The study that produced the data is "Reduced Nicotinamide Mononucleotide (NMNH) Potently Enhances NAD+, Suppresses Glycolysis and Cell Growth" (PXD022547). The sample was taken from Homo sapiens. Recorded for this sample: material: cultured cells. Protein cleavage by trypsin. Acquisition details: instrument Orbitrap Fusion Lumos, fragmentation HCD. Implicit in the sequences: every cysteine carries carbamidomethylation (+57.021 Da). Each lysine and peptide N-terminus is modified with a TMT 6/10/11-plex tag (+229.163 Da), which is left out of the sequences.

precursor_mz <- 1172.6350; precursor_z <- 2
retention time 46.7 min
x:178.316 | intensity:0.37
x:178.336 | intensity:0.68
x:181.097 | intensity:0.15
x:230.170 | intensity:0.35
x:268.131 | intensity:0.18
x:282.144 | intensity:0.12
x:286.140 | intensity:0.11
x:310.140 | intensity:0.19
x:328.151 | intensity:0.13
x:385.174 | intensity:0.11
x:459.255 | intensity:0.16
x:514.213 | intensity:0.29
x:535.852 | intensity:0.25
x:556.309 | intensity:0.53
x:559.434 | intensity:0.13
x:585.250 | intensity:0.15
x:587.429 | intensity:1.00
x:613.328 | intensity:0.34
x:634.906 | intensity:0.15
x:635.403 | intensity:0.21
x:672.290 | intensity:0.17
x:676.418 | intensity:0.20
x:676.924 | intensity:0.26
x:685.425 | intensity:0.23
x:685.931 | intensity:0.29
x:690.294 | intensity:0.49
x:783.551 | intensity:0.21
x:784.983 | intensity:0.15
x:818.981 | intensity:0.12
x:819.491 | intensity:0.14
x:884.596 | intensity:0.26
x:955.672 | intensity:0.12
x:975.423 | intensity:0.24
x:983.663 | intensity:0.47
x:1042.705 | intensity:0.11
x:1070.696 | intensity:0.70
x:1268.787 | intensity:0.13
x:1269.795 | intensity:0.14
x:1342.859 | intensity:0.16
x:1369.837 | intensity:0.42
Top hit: KPVTVSPTTPTSPTEGEAS
Match probability: 90%
Alternatives: none close
PTMs: only the fixed ones
Bond coverage: 8 of 18
Protein match: Cytoplasmic dynein 1 light intermediate chain 1 (DYNC1LI1, Q9Y6G9)
Matched peaks:
690.29 → y7
975.42 → y10
587.43 → b1
783.55 → b3
884.60 → b4
983.66 → b5
1070.70 → b6
1268.79 → b8
1369.84 → b9
685.43 → b9++
672.29 → y7-H2O
676.42 → b9-H2O++
818.98 → b12-H2O++
559.43 → a1
955.67 → a5
1042.71 → a6
268.13 → int. SPT-H2O
286.14 → int. SPT
310.14 → int. PTE-H2O
328.15 → int. PTE
385.17 → int. PTEG
514.21 → int. PTEGE
585.25 → int. PTEGEA
230.17 → intact tag
676.92 → b9-H2O++ 13C
685.93 → b9++ 13C
1269.80 → b8 13C